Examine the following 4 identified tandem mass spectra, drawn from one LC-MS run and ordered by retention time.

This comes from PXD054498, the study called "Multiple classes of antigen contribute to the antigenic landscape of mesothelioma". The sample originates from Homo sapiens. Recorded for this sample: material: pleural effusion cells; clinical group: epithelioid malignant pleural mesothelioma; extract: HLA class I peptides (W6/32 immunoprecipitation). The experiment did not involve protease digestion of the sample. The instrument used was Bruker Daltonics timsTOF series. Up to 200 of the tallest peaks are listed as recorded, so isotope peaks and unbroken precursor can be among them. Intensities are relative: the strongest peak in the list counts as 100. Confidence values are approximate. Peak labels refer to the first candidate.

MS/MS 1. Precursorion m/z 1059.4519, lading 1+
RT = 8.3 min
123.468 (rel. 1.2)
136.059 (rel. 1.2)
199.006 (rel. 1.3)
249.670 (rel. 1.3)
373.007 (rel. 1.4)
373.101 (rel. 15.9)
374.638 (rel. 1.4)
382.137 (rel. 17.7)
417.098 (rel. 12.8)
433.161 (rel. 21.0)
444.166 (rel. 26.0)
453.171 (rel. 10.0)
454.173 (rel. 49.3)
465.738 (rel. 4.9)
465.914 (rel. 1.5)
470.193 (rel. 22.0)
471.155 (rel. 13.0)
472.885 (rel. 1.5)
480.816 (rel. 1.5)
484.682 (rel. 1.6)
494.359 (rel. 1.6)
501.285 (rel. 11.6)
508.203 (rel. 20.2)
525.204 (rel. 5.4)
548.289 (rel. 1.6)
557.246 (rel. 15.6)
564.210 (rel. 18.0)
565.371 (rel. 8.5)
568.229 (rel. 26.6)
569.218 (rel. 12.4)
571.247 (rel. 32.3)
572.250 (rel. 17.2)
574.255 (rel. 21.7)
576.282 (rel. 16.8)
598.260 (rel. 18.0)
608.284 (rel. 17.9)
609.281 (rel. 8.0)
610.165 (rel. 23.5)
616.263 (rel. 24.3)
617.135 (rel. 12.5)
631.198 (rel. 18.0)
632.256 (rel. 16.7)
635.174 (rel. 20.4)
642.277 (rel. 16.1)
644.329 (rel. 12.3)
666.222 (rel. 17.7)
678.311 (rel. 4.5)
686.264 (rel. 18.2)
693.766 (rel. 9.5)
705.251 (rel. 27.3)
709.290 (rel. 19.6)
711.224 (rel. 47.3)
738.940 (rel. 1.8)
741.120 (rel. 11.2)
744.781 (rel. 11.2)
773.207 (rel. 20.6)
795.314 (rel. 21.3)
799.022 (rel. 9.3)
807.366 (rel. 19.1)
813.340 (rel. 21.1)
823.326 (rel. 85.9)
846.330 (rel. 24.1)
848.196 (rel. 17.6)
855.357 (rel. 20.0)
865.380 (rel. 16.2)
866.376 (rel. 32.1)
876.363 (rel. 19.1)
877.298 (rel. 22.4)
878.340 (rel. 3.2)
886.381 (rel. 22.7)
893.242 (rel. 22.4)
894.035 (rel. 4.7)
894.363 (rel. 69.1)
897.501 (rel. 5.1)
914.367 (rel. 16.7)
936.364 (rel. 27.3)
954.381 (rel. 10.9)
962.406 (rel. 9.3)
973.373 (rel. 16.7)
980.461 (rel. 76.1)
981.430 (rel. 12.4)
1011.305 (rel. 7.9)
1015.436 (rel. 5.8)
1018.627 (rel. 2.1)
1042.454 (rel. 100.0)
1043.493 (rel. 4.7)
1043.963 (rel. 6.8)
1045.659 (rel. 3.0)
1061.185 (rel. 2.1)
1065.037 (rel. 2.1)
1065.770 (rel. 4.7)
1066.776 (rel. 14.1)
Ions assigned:
678.311,y6
807.366,y7 +E
382.137,b3 +HDE
453.171,b4 +A
709.290,b6 +QQ
823.326,b7 +N
894.363,b8 +A
564.210,b5-17
876.363,b8-18
866.376,a8
444.166,internal DEAQ
Candidate: HDEAQQNAF (confident, 99%)
Precursor mass error: +2.7 ppm | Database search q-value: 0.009 | From protein: Immunoglobulin G-binding protein A (spa, P38507) | Organism: Staphylococcus aureus

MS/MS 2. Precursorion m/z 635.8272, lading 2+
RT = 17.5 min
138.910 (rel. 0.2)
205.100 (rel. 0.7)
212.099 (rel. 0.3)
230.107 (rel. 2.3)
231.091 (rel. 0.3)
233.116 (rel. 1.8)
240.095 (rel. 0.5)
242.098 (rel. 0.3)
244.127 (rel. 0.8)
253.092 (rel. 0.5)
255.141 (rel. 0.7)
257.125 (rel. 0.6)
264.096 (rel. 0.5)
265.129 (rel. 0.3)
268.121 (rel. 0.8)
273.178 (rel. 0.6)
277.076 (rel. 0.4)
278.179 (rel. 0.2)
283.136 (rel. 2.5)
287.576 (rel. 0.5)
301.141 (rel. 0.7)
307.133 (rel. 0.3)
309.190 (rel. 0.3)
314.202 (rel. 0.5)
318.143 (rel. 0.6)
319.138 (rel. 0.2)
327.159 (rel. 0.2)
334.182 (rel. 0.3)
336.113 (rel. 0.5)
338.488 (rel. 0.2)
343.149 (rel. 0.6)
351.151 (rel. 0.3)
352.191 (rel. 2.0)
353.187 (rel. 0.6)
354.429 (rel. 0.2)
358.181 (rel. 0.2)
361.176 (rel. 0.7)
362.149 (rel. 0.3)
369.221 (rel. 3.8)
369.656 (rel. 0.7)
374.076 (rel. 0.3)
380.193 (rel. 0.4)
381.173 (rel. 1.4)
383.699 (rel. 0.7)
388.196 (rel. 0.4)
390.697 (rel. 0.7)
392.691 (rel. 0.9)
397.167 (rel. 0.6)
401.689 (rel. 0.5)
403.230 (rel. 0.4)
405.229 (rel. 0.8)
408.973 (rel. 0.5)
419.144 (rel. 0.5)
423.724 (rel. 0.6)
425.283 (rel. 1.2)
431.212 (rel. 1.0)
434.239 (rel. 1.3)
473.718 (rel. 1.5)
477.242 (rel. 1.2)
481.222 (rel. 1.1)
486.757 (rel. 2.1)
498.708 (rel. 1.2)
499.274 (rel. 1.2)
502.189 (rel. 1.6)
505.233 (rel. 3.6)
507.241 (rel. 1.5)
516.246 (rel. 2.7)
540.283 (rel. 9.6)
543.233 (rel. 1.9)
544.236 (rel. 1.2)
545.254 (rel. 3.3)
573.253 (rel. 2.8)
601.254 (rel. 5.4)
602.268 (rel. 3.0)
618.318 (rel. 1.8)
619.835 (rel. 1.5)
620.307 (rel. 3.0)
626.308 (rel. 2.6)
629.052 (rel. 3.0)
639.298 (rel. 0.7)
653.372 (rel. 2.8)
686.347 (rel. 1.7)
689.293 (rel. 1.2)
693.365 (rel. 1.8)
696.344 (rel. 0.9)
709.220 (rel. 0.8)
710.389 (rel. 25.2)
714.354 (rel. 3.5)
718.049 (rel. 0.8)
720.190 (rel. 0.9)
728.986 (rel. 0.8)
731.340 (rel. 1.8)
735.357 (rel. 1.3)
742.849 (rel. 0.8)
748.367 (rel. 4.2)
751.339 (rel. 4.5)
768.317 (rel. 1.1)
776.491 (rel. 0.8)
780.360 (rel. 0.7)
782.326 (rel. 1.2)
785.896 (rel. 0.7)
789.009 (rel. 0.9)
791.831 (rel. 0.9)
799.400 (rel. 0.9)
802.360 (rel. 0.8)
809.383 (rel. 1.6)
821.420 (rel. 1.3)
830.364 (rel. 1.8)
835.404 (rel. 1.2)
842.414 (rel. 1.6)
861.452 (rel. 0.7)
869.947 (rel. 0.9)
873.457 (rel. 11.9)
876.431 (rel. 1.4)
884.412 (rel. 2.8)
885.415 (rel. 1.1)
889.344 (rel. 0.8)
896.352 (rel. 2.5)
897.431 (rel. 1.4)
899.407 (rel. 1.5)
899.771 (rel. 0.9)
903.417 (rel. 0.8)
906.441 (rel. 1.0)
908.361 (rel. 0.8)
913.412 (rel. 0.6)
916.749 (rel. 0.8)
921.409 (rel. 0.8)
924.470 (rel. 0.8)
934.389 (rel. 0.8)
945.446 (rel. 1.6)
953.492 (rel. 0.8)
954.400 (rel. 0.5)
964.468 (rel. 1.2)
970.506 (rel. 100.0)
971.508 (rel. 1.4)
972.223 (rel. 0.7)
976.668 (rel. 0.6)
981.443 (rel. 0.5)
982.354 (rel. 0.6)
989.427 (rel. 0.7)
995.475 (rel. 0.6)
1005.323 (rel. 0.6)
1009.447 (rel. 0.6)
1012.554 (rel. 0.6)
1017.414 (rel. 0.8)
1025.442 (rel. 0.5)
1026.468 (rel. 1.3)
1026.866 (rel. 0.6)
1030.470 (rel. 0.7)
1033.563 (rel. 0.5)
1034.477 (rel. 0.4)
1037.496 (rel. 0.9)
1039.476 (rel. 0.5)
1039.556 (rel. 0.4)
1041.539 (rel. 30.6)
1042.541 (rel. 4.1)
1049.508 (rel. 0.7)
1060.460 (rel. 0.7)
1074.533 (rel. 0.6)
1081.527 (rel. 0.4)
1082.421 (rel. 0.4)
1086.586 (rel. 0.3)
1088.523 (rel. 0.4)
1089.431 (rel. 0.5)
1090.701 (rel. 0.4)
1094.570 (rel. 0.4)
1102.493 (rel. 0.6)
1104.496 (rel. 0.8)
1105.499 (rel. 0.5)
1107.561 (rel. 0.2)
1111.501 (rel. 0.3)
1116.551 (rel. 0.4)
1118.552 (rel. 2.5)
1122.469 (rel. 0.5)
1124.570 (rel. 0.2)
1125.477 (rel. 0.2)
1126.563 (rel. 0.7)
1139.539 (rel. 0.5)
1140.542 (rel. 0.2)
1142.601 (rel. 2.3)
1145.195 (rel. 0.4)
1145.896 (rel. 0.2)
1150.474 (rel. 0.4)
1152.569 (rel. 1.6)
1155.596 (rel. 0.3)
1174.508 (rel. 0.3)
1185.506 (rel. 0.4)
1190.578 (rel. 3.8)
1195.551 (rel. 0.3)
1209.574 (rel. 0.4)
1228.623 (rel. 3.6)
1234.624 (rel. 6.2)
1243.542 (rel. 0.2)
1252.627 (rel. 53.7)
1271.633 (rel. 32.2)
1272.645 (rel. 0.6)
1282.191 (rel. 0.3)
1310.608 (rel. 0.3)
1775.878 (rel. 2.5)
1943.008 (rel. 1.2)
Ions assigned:
369.221,y3 +PPR
540.283,y5 +GN
653.372,y6 +L
710.389,y7 +G
873.457,y8 +Y
970.506,y9 +P
1041.539,y10 +A
1142.601,y11 +T
230.107,b2 +QT
255.141,y2-17
352.191,y3-17
693.365,y7-17
953.492,y9-17
477.242,y9-17(2+)
1124.570,y11-18
212.099,b2-18
283.136,b3-18
380.193,b4-18
381.173,b4-17
601.254,b6-17
714.354,b7-17
884.412,b9-18
318.143,internal PYG
602.268,b6-17+i
885.415,b9-18+i
971.508,y9+i
1042.541,y10+i
Candidate: QTAPYGLGNPPR (confident, 99%)
Precursor mass error: -5.3 ppm | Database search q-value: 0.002 | From protein: Endothelin-2 (EDN2, P20800) | Organism: Homo sapiens

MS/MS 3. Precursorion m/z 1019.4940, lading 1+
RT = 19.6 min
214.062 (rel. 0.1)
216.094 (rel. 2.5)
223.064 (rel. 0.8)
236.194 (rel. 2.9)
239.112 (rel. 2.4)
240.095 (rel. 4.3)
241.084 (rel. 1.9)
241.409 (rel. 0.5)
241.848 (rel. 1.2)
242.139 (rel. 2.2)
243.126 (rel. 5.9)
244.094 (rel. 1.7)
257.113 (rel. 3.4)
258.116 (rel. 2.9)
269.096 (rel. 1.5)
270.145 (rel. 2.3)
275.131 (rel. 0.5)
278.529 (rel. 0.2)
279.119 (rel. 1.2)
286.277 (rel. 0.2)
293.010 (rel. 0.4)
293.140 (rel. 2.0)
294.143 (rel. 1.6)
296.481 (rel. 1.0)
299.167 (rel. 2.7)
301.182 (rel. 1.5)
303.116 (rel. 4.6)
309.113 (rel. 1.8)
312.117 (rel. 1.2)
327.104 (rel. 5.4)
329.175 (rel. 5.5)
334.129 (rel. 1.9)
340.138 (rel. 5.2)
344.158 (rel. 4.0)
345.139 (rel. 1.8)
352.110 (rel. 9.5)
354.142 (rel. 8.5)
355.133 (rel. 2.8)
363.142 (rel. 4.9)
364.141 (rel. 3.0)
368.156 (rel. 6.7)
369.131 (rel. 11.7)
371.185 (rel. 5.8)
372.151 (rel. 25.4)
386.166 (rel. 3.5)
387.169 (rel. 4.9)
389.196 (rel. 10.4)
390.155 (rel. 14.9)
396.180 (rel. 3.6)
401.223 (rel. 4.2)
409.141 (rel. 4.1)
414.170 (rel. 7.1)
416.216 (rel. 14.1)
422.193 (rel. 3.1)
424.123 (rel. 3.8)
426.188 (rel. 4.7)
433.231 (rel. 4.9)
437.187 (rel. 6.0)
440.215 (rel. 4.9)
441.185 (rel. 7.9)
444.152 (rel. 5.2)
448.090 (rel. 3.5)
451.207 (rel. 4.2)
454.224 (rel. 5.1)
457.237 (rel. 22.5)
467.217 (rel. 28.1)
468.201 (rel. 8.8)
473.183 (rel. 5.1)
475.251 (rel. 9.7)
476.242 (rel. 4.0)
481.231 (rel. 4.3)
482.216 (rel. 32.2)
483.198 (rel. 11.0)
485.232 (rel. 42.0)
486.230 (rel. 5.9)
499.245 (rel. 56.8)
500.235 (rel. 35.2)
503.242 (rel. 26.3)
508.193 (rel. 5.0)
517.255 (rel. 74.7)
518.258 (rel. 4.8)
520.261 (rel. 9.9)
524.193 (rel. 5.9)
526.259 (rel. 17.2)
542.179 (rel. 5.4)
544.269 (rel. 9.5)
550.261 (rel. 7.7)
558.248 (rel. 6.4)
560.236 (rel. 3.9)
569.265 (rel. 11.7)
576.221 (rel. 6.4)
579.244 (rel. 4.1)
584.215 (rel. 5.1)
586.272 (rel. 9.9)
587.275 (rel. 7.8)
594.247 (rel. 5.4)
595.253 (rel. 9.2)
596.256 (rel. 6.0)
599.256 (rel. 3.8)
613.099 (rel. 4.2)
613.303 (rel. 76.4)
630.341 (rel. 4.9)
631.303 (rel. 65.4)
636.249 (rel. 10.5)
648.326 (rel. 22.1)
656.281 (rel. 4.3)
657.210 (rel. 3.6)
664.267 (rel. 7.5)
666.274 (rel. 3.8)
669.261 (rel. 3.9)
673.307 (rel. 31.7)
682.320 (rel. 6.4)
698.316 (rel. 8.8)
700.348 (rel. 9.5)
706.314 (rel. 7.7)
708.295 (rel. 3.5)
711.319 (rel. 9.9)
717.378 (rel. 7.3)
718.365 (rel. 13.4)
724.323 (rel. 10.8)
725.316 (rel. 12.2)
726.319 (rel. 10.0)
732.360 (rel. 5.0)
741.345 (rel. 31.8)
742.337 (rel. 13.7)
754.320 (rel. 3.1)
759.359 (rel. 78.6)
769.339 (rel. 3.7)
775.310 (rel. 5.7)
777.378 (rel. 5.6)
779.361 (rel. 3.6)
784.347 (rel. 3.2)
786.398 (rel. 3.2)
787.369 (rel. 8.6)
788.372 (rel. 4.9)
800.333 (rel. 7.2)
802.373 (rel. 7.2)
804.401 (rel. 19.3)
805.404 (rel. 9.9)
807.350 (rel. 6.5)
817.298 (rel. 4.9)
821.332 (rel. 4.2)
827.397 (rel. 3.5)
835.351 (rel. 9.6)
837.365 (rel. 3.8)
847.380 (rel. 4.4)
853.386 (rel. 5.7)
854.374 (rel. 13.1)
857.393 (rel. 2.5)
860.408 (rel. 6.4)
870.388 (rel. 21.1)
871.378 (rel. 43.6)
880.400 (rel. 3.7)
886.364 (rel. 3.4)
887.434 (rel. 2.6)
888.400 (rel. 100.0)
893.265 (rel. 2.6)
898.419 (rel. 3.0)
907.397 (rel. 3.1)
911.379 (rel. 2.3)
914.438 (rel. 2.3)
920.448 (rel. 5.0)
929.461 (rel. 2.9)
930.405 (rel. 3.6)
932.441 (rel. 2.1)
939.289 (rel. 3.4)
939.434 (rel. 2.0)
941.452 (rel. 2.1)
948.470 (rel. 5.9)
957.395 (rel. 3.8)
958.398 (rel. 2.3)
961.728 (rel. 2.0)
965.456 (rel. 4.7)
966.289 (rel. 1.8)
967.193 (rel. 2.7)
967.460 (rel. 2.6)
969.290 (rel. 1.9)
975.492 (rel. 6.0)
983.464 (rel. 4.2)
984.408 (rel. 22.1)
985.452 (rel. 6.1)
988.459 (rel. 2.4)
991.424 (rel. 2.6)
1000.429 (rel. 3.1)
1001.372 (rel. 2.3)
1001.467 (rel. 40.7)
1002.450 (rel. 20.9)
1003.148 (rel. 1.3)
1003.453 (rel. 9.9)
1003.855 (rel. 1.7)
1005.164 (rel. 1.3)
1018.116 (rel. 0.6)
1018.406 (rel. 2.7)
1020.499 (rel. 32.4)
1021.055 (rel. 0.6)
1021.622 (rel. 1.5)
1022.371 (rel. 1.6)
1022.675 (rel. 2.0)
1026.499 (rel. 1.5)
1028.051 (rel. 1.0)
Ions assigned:
389.196,y3 +QEL
517.255,y4 +Q
630.341,y5 +I
717.378,y6 +S
804.401,y7 +S
932.441,y8 +Q
216.094,b2 +SQ
390.155,b4 +SS
503.242,b5 +I
631.303,b6 +Q
759.359,b7 +Q
888.400,b8 +E
371.185,y3-18
499.245,y4-18
500.235,y4-17
700.348,y6-17
786.398,y7-18
787.369,y7-17
914.438,y8-18
372.151,b4-18
485.232,b5-18
613.303,b6-18
741.345,b7-18
742.337,b7-17
870.388,b8-18
871.378,b8-17
275.131,a3
475.251,a5
860.408,a8
1001.467,precursor-18
1002.450,precursor-17
329.175,internal SIQ
368.156,internal QQE-18
386.166,internal QQE
416.216,internal QSSI
457.237,internal SIQQ
486.230,b5-18+i
518.258,y4+i
788.372,y7-17+i
805.404,y7+i
1003.453,precursor-17+i
Candidate: SQSSIQQEL (confident, 99%)
Precursor mass error: -6.3 ppm | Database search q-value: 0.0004 | From protein: Zinc finger CCCH domain-containing protein 13 (ZC3H13, Q5T200) | Organism: Homo sapiens

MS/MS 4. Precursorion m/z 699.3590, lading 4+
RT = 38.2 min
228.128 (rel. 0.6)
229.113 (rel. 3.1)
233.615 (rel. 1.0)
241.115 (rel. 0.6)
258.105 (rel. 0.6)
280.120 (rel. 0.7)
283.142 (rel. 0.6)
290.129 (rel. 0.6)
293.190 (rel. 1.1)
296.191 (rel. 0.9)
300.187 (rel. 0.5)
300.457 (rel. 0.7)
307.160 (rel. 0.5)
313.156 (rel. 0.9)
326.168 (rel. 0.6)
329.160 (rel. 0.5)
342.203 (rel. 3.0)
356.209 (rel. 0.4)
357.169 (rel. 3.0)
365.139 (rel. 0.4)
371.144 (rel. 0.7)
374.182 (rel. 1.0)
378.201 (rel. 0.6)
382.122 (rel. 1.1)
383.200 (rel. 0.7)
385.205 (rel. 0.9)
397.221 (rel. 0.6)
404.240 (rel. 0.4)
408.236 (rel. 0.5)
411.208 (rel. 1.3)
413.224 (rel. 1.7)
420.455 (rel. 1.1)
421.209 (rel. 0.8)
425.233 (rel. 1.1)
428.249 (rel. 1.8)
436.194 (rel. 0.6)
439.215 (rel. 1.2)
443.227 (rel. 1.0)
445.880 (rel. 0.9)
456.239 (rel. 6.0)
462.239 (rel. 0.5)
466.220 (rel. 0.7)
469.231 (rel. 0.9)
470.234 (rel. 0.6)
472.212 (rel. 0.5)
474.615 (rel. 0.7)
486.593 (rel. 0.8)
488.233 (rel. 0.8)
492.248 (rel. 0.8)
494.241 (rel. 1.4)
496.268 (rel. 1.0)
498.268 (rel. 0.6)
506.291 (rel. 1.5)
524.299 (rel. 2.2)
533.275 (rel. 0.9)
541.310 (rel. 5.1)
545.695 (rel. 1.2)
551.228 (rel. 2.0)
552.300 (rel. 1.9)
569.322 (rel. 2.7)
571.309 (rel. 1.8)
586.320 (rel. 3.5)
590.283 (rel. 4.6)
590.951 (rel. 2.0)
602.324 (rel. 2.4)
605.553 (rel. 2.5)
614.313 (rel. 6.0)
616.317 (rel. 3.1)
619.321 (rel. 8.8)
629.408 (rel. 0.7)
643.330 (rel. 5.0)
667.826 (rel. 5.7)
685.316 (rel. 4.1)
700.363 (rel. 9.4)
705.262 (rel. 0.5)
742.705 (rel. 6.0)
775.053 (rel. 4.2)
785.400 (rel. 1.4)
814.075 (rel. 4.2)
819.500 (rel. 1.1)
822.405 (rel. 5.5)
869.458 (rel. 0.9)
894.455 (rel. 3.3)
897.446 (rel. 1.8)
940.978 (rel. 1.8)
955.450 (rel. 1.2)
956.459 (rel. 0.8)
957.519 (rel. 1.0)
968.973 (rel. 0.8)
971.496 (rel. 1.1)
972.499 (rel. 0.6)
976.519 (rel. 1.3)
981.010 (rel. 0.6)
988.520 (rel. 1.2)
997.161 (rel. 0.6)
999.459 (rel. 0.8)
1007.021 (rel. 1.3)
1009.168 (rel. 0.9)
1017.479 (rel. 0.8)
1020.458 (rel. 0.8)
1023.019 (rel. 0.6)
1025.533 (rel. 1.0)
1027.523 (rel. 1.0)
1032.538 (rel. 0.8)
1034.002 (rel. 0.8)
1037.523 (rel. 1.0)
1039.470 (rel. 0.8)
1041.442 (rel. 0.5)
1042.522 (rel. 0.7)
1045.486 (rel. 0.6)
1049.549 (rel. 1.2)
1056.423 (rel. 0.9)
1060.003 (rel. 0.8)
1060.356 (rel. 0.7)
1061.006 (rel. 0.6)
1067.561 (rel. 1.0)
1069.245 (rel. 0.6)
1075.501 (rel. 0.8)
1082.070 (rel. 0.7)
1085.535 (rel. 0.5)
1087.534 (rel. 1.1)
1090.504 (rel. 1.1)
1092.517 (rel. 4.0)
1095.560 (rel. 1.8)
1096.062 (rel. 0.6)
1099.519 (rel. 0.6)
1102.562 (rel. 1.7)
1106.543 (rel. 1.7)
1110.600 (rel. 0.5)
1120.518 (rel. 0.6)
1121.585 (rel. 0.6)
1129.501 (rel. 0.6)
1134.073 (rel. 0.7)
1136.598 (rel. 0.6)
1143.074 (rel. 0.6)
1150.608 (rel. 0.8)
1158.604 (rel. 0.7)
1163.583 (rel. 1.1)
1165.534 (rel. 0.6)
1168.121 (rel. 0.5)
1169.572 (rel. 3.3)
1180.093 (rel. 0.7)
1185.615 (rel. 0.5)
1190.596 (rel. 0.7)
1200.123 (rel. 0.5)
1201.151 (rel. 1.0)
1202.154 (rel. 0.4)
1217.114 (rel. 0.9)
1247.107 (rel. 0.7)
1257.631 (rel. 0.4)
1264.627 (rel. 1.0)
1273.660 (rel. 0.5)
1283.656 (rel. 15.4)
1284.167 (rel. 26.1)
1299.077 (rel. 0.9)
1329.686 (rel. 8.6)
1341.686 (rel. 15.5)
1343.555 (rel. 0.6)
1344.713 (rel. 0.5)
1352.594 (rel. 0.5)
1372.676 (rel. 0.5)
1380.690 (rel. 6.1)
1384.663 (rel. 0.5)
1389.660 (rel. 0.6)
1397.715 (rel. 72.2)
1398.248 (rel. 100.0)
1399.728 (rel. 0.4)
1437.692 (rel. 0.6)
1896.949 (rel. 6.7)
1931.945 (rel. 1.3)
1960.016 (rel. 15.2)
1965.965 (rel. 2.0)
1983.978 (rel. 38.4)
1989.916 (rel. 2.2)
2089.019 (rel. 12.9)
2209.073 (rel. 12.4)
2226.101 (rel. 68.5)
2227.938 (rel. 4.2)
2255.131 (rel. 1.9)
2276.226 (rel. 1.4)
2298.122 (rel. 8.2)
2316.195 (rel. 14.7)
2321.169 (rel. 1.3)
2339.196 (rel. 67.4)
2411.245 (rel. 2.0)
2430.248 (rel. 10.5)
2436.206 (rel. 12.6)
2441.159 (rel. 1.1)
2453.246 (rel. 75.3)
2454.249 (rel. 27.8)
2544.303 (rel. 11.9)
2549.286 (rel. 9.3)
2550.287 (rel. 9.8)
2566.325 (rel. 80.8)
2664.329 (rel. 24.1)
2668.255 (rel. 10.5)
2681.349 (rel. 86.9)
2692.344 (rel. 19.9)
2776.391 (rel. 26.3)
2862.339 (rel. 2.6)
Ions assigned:
496.268,y4
313.156,y5(2+) +E
667.826,y12(2+)
590.283,y15(3+) +FRM
1896.949,y16 +K
1983.978,y17 +S
2226.101,y19 +EL
742.705,y19(3+)
2339.196,y20 +L
2453.246,y21 +N
2566.325,y22 +L
1283.656,y22(2+)
2681.349,y23 +D
894.455,y23(3+)
229.113,b2 +LD
342.203,b3 +L
456.239,b4 +N
569.322,b5 +L
1085.535,b19(2+)
411.208,y7-17(2+)
1092.517,y10-17
1965.965,y17-18
2209.073,y19-17
2321.169,y20-18
2436.206,y21-17
2549.286,y22-17
2664.329,y23-17
439.215,b4-17
552.300,b5-17
428.249,a4
1397.715,precursor(2+)
228.128,internal LN
357.169,internal NLE
385.205,internal RMP
470.234,internal RESP
1284.167,y22(2+)+i
2454.249,y21+i
2550.287,y22-17+i
Candidate: LDLNLELSKFRMPQPSSGRESPRH (fairly confident, 90%)
Precursor mass error: -9.8 ppm | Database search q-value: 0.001 | From protein: NADH dehydrogenase [ubiquinone] flavoprotein 3, mitochondrial (NDUFV3, P56181) | Organism: Homo sapiens